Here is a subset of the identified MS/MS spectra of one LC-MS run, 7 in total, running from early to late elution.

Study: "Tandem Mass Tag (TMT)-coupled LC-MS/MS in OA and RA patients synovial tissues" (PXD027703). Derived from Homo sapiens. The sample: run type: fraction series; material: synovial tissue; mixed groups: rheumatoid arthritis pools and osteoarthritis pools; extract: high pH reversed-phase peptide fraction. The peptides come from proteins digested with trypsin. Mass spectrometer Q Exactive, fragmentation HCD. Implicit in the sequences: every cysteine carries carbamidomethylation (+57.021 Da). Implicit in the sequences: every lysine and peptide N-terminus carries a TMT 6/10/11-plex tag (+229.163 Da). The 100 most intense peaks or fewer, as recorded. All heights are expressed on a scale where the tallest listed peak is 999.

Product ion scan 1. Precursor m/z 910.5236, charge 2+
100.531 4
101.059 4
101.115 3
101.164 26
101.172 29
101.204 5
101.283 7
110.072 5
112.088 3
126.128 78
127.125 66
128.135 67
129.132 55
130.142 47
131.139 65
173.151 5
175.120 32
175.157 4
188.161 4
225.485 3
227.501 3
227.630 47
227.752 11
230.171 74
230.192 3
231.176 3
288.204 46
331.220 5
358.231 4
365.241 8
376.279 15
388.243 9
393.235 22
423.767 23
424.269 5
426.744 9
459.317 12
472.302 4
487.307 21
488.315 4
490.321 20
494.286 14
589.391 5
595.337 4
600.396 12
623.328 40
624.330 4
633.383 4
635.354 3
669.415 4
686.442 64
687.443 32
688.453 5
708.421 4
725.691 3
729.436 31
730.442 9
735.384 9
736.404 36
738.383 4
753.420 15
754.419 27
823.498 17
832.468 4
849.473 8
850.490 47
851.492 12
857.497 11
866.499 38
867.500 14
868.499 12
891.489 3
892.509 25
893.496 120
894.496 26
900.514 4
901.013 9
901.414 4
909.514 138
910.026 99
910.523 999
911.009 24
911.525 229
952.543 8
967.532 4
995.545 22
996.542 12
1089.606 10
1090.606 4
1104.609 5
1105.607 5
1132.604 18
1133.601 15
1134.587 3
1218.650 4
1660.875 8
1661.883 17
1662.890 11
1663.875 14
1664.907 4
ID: TGVIEHEHPVNK as its M+2 isotope
Estimated probability: 0.99
Mods: only the fixed ones | Calculated monoisotopic mass: 1817.0201 Da | Share of listed intensity explained: 28% | Species: Homo sapiens | Measured neutral mass: 1819.033 Da (M+2 peak)
Fragment ions: tag reporter 126.128, cleaved tag 230.171, tag reporter 128.135, tag reporter 127.125, tag reporter 131.139, y4 686.442, tag reporter 129.132, tag reporter 130.142, b6 866.499, y4 isotope 687.443, b5 729.436, b7 995.545, b3 487.307, y2 490.321, b8 1132.604, y5 823.498, b8 isotope 1133.601, y1 376.279, b6 isotope 867.500, a3 459.317, b4 600.396, b6 2nd isotope 868.499, b7 isotope 996.542, y7 1089.606, precursor-NH3++ 901.013, b5 isotope 730.442, b2 388.243, y6 952.543, b1 331.220, a8 1104.609, H immonium 110.072, a8 isotope 1105.607, y3 589.391, precursor-H2O++ 900.514, y4-NH3 669.415, y8 1218.650, y7 isotope 1090.606, b3 isotope 488.315, cleaved tag isotope 231.176

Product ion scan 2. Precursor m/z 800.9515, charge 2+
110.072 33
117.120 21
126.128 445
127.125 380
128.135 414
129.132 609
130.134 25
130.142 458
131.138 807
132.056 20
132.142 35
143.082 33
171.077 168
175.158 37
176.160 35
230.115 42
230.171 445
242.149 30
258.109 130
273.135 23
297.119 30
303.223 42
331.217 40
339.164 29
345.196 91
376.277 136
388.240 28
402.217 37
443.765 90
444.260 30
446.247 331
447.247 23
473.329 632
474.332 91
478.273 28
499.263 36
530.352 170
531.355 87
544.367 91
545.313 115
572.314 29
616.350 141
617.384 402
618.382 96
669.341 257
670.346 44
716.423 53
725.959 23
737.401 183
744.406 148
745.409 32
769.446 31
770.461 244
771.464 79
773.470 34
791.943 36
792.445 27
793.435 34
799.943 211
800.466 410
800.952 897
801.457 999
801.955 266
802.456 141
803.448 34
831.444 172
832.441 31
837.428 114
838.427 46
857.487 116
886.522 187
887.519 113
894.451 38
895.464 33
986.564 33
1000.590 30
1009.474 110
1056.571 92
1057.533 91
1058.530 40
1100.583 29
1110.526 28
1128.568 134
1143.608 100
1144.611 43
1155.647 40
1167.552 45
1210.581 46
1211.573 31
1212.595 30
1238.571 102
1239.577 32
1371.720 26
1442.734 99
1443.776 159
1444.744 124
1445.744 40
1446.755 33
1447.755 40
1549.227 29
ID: TDVAQSPEAPK
Estimated probability: 0.99
Mods: only the fixed ones | Calculated monoisotopic mass: 1599.8874 Da | Share of listed intensity explained: 65% | Species: Homo sapiens | Measured neutral mass: 1599.888 Da
Fragment ions: precursor++ isotope 801.457, precursor++ 800.952, tag reporter 131.138, y2 473.329, tag reporter 129.132, tag reporter 130.142, cleaved tag 230.171, tag reporter 126.128, tag reporter 128.135, tag reporter 127.125, b2 446.247, precursor++ 2nd isotope 801.955, y5 770.461, b6 831.444, b5 744.406, precursor++ 3rd isotope 802.456, b4 616.350, y1 376.277, b9 1128.568, y6 857.487, b3 545.313, y8 1056.571, b8 1057.533, y3 544.367, y2 isotope 474.332, y5 isotope 771.464, a1 303.223, b8 isotope 1058.530, y9 1155.647, b1 331.217, precursor-H2O++ 791.943, tag reporter isotope 132.142, a6 803.448, b5 isotope 745.409, b6 isotope 832.441, a9 1100.583, precursor-H2O++ isotope 792.445, tag reporter 130.134, b2 isotope 447.247

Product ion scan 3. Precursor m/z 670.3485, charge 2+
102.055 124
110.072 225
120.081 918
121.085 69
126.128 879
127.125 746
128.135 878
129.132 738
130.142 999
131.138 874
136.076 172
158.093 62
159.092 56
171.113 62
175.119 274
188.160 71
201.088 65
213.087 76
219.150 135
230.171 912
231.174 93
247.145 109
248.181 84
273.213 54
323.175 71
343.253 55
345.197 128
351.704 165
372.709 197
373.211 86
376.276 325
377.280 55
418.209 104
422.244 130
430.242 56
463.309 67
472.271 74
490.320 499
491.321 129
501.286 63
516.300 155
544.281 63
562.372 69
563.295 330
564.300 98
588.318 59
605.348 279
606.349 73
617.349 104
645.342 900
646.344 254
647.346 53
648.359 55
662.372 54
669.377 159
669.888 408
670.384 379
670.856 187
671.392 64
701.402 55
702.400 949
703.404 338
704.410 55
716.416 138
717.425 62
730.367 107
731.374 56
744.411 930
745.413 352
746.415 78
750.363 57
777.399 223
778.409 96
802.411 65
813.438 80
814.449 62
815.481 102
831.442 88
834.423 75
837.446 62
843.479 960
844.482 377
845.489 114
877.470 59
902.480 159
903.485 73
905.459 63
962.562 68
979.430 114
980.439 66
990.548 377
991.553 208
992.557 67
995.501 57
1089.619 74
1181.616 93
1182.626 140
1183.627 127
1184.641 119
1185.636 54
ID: DLGFN[Deamidated]GAPYR
Estimated probability: 0.90
Mods: deamidation on N5 | Calculated monoisotopic mass: 1338.6771 Da | Share of listed intensity explained: 40% | Species: Homo sapiens | Measured neutral mass: 1338.682 Da
Fragment ions: tag reporter 130.142, F immonium 120.081, cleaved tag 230.171, tag reporter 126.128, tag reporter 128.135, tag reporter 131.138, tag reporter 127.125, tag reporter 129.132, y5 563.295, y1 175.119, b5 777.399, Y immonium 136.076, b1 345.197, y3-NH3 418.209, y5 isotope 564.300, cleaved tag isotope 231.174, b6 834.423, F immonium isotope 121.085, b7 905.459, y1-NH3 158.093, a7 877.470, y9 995.501, b4 662.372

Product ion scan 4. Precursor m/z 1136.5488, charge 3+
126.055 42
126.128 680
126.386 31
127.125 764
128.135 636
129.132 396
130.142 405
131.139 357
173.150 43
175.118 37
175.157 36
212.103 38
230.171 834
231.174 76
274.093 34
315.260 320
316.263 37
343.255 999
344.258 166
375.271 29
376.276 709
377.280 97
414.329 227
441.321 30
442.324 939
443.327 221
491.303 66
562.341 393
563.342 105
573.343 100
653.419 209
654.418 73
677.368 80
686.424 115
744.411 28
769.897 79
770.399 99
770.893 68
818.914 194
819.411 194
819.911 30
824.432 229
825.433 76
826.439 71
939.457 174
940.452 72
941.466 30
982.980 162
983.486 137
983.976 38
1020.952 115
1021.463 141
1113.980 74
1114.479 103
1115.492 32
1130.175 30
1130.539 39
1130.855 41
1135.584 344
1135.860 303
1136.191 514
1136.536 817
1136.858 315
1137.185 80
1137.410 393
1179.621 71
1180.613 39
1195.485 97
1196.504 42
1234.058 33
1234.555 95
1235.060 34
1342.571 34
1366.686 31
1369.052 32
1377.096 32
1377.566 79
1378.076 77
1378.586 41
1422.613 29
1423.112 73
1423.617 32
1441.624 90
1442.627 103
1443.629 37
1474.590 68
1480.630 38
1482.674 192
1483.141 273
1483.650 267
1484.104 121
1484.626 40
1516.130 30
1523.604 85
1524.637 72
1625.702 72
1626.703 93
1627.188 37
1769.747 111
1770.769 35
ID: LVPNPGQEDADRDGVGDVCQDDFDADK as its M+2 isotope
Estimated probability: 0.90
Mods: only the fixed ones | Calculated monoisotopic mass: 3404.5832 Da | Share of listed intensity explained: 66% | Species: Homo sapiens | Measured neutral mass: 3406.625 Da (M+2 peak)
Fragment ions: b1 343.255, b2 442.324, cleaved tag 230.171, tag reporter 127.125, y1 376.276, tag reporter 126.128, tag reporter 128.135, tag reporter 130.142, tag reporter 129.132, y3 562.341, tag reporter 131.139, a1 315.260, y5 824.432, a2 414.329, b2 isotope 443.327, b4 653.419, b13++ isotope 819.411, b13++ 818.914, y6 939.457, b1 isotope 344.258, b17++ 982.980, b17++ isotope 983.486, y16++ 1020.952, y3 isotope 563.342, y18++ isotope 1114.479, y10 isotope 1442.627, y1 isotope 377.280, b21++ isotope 1234.555, y10 1441.624, y4 677.368, cleaved tag isotope 231.174, y5 isotope 825.433, y18++ 1113.980, b24++ isotope 1423.112, b4 isotope 654.418, y6 isotope 940.452, b9 1179.621, y5 2nd isotope 826.439, y2 491.303, int PN 212.103, y10 2nd isotope 1443.629, a1 isotope 316.263, b21++ 2nd isotope 1235.060, y9 1342.571, b21++ 1234.058, b24++ 2nd isotope 1423.617, y23++ 1377.096, precursor-NH3+++ 1130.175, b13++ 2nd isotope 819.911, b24++ 1422.613

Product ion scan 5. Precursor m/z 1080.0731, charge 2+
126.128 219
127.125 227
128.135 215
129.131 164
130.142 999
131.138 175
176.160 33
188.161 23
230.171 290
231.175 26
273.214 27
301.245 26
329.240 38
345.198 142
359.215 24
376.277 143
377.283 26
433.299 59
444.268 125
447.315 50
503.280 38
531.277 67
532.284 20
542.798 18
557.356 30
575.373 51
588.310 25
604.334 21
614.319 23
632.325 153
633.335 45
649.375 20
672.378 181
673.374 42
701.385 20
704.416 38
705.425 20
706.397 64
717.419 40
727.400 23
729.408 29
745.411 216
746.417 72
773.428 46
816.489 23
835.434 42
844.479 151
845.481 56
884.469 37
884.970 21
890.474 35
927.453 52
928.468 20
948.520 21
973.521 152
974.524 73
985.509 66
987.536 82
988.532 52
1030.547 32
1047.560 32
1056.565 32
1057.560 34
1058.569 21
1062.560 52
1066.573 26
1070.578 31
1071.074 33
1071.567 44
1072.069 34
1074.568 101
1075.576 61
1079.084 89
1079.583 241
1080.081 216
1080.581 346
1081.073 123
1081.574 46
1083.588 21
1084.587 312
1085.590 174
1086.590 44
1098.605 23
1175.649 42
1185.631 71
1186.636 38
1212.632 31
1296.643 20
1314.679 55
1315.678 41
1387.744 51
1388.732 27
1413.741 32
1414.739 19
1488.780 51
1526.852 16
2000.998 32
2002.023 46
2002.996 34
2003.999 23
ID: DWTLVETPPGEEQAK as its M+1 isotope
Estimated probability: 0.99
Mods: only the fixed ones | Calculated monoisotopic mass: 2157.1359 Da | Share of listed intensity explained: 78% | Species: Homo sapiens | Measured neutral mass: 2158.132 Da (M+1 peak)
Fragment ions: tag reporter 130.142, precursor++ 2nd isotope 1080.581, y8 1084.587, cleaved tag 230.171, precursor++ 1079.583, tag reporter 127.125, tag reporter 126.128, b4 745.411, precursor++ isotope 1080.081, tag reporter 128.135, tag reporter 131.138, y8 isotope 1085.590, tag reporter 129.131, b3 632.325, b6 973.521, b5 844.479, y1 376.277, b1 345.198, precursor++ 3rd isotope 1081.073, b7 1074.568, y7 987.536, b6 isotope 974.524, b4 isotope 746.417, y9 1185.631, b2 531.277, b7 isotope 1075.576, b5 isotope 845.481, y10 1314.679, y7 isotope 988.532, y3 575.373, y2 447.315, y8 2nd isotope 1086.590, precursor-H2O++ 2nd isotope 1071.567, y10 isotope 1315.678, a4 717.419, y4 704.416, a2 503.280, y9 isotope 1186.636, y6 890.474, precursor-H2O++ 3rd isotope 1072.069, b7-H2O isotope 1057.560, precursor-H2O++ isotope 1071.074, y11 1413.741, b7-H2O 1056.565, precursor-H2O++ 1070.578, cleaved tag isotope 231.175, y8-H2O 1066.573, y1 isotope 377.283, b4-H2O 727.400, b3-H2O 614.319, a5 816.489, b7-H2O 2nd isotope 1058.569, a3 604.334, b2 isotope 532.284, y4 isotope 705.425, y11 isotope 1414.739, y8++ 542.798

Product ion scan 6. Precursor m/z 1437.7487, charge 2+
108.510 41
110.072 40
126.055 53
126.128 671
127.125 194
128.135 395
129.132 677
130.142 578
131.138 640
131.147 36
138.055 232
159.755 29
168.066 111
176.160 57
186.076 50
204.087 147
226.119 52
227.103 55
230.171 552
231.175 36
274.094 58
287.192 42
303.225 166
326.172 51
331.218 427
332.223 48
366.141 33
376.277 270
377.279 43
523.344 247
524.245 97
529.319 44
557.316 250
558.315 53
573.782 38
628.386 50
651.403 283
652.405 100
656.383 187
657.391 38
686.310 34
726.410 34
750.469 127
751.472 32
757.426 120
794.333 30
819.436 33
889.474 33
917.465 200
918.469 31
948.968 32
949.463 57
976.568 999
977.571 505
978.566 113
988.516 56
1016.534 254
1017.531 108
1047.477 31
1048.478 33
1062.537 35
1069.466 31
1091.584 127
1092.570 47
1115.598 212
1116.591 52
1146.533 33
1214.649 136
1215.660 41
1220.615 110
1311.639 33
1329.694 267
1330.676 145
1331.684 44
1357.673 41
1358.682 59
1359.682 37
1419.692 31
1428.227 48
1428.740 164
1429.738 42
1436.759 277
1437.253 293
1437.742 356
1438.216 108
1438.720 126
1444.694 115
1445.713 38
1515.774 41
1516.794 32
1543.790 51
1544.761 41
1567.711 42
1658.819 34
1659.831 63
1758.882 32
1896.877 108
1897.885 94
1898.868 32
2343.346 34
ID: TPEVTCVVVDVSHEDPEVQFK as its M+2 isotope
Estimated probability: 0.99
Mods: only the fixed ones | Calculated monoisotopic mass: 2871.4730 Da | Share of listed intensity explained: 74% | Species: Homo sapiens | Measured neutral mass: 2873.483 Da (M+2 peak)
Fragment ions: y6 976.568, tag reporter 129.132, tag reporter 126.128, tag reporter 131.138, tag reporter 130.142, cleaved tag 230.171, y6 isotope 977.571, b1 331.218, tag reporter 128.135, y3 651.403, y1 376.277, b10 1329.694, b7 1016.534, b3 557.316, y2 523.344, b8 1115.598, b6 917.465, tag reporter 127.125, b4 656.383, a1 303.225, b11 1428.740, b9 1214.649, y7 1091.584, y4 750.469, b5 757.426, y6 2nd isotope 978.566, y8 1220.615, b7 isotope 1017.531, y3 isotope 652.405, y12 isotope 1659.831, y9 isotope 1358.682, b15++ isotope 949.463, int PE 227.103, b3 isotope 558.315, int PEV 326.172, y11 1543.790, a4 628.386, precursor-NH3++ 1428.227, b1 isotope 332.223, a3 529.319, y1 isotope 377.279, b11 isotope 1429.738, b9 isotope 1215.660, y9 1357.673, b12 1515.774, H immonium 110.072, b4 isotope 657.391, y9 2nd isotope 1359.682, tag reporter 131.147, cleaved tag isotope 231.175, y12 1658.819, b15++ 948.968, y4 isotope 751.472, b6 isotope 918.469

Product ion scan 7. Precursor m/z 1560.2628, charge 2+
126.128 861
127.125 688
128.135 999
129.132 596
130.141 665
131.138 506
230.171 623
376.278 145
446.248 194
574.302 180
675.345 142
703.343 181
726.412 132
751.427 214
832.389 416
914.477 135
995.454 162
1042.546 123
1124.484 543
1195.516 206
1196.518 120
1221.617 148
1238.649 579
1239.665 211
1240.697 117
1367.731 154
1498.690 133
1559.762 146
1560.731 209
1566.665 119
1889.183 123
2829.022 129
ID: SEQEEYEAEGIAWEPVQYFNNK as its M+1 isotope
Estimated probability: 0.99
Mods: only the fixed ones | Calculated monoisotopic mass: 3117.4973 Da | Share of listed intensity explained: 85% | Species: Homo sapiens | Measured neutral mass: 3118.511 Da (M+1 peak)
Fragment ions: tag reporter 128.135, tag reporter 126.128, tag reporter 127.125, tag reporter 130.141, cleaved tag 230.171, tag reporter 129.132, y8 1238.649, b7 1124.484, tag reporter 131.138, b5 832.389, y4 751.427, b8 1195.516, b2 446.248, b4 703.343, b3 574.302, b6 995.454, y9 1367.731, y1 376.278, a4 675.345, y5 914.477, y6 1042.546, b8 isotope 1196.518